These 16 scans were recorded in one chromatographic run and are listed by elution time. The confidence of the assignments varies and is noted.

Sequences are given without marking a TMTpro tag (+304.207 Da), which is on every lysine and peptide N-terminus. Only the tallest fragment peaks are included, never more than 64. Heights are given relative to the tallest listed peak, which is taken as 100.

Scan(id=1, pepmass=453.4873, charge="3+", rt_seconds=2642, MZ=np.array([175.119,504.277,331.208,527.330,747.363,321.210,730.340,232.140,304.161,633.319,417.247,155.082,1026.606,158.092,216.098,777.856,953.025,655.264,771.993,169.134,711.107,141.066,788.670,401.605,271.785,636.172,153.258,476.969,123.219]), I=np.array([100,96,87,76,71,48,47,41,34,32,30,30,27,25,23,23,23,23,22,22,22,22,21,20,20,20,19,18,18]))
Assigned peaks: nothing assigned
Suggested sequence: no confident match

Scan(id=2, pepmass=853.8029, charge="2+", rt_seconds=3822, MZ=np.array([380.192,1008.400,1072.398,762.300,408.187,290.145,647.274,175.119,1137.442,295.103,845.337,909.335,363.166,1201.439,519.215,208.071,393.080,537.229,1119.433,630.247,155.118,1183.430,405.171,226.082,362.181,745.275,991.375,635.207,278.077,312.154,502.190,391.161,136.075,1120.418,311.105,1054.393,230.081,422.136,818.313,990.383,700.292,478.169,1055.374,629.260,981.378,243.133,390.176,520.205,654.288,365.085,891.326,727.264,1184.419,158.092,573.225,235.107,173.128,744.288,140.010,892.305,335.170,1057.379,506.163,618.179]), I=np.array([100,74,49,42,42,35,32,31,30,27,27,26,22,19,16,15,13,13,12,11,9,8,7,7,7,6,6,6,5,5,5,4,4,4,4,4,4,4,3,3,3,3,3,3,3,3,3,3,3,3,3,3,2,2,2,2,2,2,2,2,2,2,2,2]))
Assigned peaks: nothing assigned
Suggested sequence: unknown

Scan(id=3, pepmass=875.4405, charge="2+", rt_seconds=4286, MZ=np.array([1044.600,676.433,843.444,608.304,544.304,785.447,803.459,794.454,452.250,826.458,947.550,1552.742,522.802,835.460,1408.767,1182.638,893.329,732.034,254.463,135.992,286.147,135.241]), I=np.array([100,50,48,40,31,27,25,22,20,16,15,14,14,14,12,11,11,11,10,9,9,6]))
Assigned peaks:
y3	676.433
y6	947.550
y7	1044.600
y7²⁺	522.802
b1	452.250
b3-H3PO4	608.304
prec-H3PO4²⁺	826.458
prec-CH4SO²⁺	843.444
Suggested sequence: M(ox)SS(ph)PPSSPQK
Confidence in the match: 0.85
Protein's organism: Homo sapiens

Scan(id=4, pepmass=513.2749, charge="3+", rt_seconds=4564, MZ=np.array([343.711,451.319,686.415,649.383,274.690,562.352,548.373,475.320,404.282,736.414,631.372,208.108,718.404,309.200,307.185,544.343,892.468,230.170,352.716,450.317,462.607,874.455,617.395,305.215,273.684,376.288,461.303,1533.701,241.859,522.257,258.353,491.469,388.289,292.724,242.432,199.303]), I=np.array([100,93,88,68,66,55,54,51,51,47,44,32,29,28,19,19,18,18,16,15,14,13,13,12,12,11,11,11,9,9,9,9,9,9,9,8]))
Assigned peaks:
y1	451.319
y2	548.373
y2²⁺	274.690
b1	404.282
b2	475.320
b3	562.352
b4	649.383
b5	736.414
y3-H3PO4	617.395
y3-H3PO4²⁺	309.200
y4-H3PO4²⁺	352.716
b3-H2O	544.343
b4-H2O	631.372
b5-H2O	718.404
b7-H3PO4	892.468
a1	376.288
tag ion	305.215
Suggested sequence: VASSSSS(ph)PK
Confidence in the match: 0.99
Protein's organism: Homo sapiens

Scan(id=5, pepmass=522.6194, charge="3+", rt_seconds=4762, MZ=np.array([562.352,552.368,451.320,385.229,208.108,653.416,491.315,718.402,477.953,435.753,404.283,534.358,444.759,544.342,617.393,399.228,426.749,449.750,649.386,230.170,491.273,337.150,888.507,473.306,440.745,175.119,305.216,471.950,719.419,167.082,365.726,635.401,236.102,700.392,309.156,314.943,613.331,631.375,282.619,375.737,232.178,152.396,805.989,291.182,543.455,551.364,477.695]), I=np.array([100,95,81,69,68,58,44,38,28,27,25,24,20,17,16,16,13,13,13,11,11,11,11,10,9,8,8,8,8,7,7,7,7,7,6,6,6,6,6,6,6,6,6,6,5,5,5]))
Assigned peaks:
y1	451.320
y2	552.368
y3	653.416
y4²⁺	375.737
b1	404.283
b2	491.315
b3	562.352
b4	649.386
y3-H2O	635.401
b2-H2O	473.306
b3-H2O	544.342
b4-H2O	631.375
b5-H3PO4	718.402
a3	534.358
tag ion	305.216
Suggested sequence: VSASS(ph)PTTK
Confidence in the match: 0.98
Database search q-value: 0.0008 | Protein's organism: Homo sapiens

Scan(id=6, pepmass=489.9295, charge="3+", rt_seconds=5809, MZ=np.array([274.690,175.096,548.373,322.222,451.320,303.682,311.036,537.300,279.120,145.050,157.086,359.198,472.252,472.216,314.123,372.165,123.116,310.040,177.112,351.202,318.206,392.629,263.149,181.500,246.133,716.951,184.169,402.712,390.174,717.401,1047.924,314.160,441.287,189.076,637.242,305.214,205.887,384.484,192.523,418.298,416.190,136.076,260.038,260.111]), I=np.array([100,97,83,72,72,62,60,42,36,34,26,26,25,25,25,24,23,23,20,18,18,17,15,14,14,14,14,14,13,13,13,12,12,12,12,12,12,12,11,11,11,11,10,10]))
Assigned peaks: nothing assigned
Suggested sequence: no reliable match

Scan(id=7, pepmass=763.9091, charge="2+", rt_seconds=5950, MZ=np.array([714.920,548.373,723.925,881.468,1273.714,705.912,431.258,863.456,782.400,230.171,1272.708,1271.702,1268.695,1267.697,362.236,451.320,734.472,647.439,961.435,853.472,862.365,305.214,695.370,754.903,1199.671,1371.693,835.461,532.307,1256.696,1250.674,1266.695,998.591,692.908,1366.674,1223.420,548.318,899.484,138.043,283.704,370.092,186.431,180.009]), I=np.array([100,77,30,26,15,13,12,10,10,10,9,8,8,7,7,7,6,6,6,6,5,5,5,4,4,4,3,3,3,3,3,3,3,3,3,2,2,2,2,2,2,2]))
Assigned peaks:
y1	451.320
y2	548.373
y3	647.439
y4	734.472
y6	998.591
b1	362.236
b2-H3PO4	431.258
b3-H3PO4	532.307
b4-H3PO4	695.370
b5-H3PO4	782.400
b5-H2O	862.365
b6-H3PO4	881.468
b6-H2O	961.435
prec-H3PO4²⁺	714.920
prec-H2O²⁺	754.903
tag ion	305.214
Suggested sequence: GS(ph)TYSVPK
Confidence in the match: 0.98
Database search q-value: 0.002 | Protein's organism: Homo sapiens

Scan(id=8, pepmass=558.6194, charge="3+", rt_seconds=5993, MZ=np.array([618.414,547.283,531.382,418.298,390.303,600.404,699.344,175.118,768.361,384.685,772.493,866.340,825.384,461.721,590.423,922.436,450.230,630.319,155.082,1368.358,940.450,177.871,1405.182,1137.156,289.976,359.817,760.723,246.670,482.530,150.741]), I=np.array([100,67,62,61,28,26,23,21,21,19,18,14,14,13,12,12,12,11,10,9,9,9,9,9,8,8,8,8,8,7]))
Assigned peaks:
y1	175.118
y4	450.230
y5	547.283
b1	418.298
b2	531.382
b3	618.414
b5	772.493
y6-H3PO4	630.319
b3-H2O	600.404
a1	390.303
a3	590.423
int(PG)	155.082
Suggested sequence: IISPGSST(ph)PSSTR
Confidence in the match: 0.85
Close rivals: IISPGSS(ph)TPSSTR (0.10)
The doubt is over which residue is modified.
Protein's organism: Homo sapiens

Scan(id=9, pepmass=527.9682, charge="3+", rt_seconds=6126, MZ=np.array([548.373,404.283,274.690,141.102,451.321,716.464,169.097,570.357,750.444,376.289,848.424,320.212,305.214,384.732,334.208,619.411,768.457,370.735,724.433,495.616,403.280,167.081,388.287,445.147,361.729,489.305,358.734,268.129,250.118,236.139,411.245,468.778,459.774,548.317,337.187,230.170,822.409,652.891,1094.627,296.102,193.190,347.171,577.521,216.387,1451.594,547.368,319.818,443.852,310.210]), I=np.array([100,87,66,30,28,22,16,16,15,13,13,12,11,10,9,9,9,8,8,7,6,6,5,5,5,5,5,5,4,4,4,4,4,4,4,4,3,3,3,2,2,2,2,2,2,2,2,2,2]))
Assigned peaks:
y1	451.321
y2	548.373
y2²⁺	274.690
y3	619.411
y3²⁺	310.210
y4	716.464
y4²⁺	358.734
b1	404.283
b3-H3PO4	570.357
b5-H3PO4	768.457
b5-H2O	848.424
a1	376.289
int(PA-CO)	141.102
int(PA)	169.097
tag ion	305.214
Suggested sequence: VPS(ph)PTPAPK
Confidence in the match: 0.99
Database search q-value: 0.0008 | Protein's organism: Homo sapiens

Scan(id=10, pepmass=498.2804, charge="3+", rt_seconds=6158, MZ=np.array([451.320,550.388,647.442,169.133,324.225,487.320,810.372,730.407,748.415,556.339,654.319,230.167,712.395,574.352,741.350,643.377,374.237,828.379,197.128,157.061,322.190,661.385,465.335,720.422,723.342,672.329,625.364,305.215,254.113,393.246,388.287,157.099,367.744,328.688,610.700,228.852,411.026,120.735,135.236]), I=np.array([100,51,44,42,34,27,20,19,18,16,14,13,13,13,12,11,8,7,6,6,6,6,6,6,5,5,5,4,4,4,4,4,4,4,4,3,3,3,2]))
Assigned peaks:
y1	451.320
y2	550.388
y3	647.442
y3²⁺	324.225
y4²⁺	367.744
b3	672.329
b2-H3PO4	487.320
b3-H3PO4	574.352
b3-H2O	654.319
b4-H3PO4	661.385
b4-H2O	741.350
b5-H3PO4	748.415
b5-H2O	828.379
int(PV-CO)	169.133
int(PV)	197.128
tag ion	305.215
Suggested sequence: S(ph)LSSSPVK
Confidence in the match: 0.98
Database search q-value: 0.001 | Protein's organism: Homo sapiens

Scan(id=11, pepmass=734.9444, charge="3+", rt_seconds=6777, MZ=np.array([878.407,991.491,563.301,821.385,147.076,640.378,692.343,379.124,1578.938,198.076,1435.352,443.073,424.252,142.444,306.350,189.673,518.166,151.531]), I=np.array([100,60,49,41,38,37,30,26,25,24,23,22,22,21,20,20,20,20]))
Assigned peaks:
y1	147.076
b2	563.301
b3	692.343
b4	821.385
b5	878.407
b6	991.491
Suggested sequence: EEEEGISQES(ph)S(ph)EEEQ
Confidence in the match: 0.40
Close rivals: EEEEGIS(ph)QESS(ph)EEEQ (0.25); EEEEGIS(ph)QES(ph)SEEEQ (0.25)
The doubt is over which residue is modified.
Protein's organism: Homo sapiens

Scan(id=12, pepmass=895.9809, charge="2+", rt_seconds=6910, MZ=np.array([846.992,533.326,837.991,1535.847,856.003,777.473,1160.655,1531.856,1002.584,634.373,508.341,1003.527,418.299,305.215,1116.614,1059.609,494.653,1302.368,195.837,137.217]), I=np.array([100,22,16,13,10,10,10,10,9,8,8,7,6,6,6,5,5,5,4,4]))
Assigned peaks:
y2	508.341
b1	418.299
b2	533.326
b3	634.373
b8	1116.614
y5-H3PO4	777.473
y7-H3PO4	1002.584
y8-H3PO4	1059.609
y9-H3PO4	1160.655
prec-H3PO4²⁺	846.992
tag ion	305.215
Suggested sequence: LDTGPQSLS(ph)GK
Confidence in the match: 0.75
Close rivals: LDTGPQS(ph)LSGK (0.25)
The doubt is over which residue is modified.
Protein's organism: Homo sapiens

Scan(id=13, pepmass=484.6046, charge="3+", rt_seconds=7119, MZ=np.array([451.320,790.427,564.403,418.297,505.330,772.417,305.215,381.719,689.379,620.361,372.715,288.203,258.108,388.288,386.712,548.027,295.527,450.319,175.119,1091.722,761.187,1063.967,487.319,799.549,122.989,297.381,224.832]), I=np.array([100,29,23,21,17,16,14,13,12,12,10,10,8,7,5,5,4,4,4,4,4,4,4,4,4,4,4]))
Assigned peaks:
y1	451.320
y2	564.403
b1	418.297
b2	505.330
b3	620.361
b2-H2O	487.319
b4-H3PO4	689.379
b5-H3PO4	790.427
tag ion	305.215
Suggested sequence: ISDS(ph)TLK
Confidence in the match: 0.70
Close rivals: ISDST(ph)LK (0.15); LSDS(ph)TLK (0.10)

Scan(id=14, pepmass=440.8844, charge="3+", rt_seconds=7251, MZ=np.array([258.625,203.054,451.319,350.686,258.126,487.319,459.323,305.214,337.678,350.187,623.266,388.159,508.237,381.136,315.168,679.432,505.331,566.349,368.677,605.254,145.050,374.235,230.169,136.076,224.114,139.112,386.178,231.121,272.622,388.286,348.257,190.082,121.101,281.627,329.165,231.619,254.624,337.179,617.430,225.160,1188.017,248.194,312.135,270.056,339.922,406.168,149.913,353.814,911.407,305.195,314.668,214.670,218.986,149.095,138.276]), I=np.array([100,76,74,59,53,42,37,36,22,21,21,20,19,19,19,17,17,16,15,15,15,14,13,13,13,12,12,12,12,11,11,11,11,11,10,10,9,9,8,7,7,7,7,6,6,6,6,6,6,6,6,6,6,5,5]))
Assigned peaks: nothing assigned
Suggested sequence: unknown

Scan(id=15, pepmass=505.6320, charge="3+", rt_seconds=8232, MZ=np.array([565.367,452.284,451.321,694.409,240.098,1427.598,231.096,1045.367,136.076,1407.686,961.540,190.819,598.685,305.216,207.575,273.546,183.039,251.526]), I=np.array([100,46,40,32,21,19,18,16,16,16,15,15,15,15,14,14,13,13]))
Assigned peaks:
y1	451.321
b1	452.284
b2	565.367
b3	694.409
tag ion	305.216
Suggested sequence: FLEQQNK
Confidence in the match: 0.65

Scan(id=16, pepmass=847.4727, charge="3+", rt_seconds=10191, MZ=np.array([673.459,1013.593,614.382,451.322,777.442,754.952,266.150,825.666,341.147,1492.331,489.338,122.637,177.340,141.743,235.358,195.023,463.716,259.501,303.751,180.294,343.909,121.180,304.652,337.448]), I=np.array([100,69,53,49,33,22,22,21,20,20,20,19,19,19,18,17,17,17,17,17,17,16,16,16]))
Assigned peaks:
y1	451.322
y2	614.382
y3	777.442
b2	489.338
b4	673.459
b7	1013.593
int(PPA)	266.150
int(PEN)	341.147
Suggested sequence: LAALPENPPAIDWAYYK
Confidence in the match: 0.90
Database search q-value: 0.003 | Protein's organism: Homo sapiens

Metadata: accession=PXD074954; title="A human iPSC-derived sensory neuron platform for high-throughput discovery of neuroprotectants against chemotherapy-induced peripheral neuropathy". Biological source: Homo sapiens. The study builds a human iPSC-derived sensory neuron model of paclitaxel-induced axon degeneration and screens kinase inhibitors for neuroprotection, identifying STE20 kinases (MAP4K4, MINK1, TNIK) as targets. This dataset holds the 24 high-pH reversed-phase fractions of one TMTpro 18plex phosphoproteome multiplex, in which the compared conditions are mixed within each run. Experimental condition: run type: fraction series; extract: Fe-NTA phosphopeptide enrichment; fraction: 1. Digestion: trypsin. How were the spectra acquired? On Orbitrap Ascend, using HCD.